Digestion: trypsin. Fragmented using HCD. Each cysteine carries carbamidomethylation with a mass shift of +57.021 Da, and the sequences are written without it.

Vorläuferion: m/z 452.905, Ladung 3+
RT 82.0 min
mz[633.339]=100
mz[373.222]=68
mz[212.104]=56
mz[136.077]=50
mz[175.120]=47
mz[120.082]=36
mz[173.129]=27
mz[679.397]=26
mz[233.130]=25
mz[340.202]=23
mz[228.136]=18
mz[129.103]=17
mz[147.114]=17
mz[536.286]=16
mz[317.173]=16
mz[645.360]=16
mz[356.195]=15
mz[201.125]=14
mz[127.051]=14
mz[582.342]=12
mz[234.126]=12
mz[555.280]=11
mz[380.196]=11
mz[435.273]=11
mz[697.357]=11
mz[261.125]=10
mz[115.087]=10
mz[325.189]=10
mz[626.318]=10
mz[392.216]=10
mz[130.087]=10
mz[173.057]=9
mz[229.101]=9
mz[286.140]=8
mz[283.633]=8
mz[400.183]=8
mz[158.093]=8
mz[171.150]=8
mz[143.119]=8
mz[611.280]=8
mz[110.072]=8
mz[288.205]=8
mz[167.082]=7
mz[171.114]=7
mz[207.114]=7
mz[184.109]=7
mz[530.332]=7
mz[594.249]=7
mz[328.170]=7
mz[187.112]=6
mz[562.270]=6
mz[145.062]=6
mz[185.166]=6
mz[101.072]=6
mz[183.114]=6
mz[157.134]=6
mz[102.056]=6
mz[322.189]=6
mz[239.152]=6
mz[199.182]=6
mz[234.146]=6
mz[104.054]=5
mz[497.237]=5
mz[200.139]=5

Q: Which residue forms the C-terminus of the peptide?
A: It is arginine (R).

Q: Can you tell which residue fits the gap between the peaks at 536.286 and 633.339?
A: Subtraction gives 97.053, which matches the residue mass of proline (P) (97.053).

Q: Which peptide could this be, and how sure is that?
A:
  GDINPNIPYPTR (secure)

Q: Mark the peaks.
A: Y immonium at 136.08 | a2 at 145.06 | y1-NH3 at 158.09 | b2 at 173.06 | y1 at 175.12 | y3(2+) at 187.11 | b3 at 286.14 | y5(2+) at 317.17 | internal-INP at 325.19 | y3-NH3 at 356.20 | y3 at 373.22 | b4 at 400.18 | b5 at 497.24 | y4 at 536.29 | b6-NH3 at 594.25 | b6 at 611.28 | y5 at 633.34

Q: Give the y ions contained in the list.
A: y1, y3, y4 and y5.

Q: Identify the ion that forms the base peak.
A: The ion observed at m/z 633.339 is y5. It represents the last 5 residues (PYPTR), charge 1+.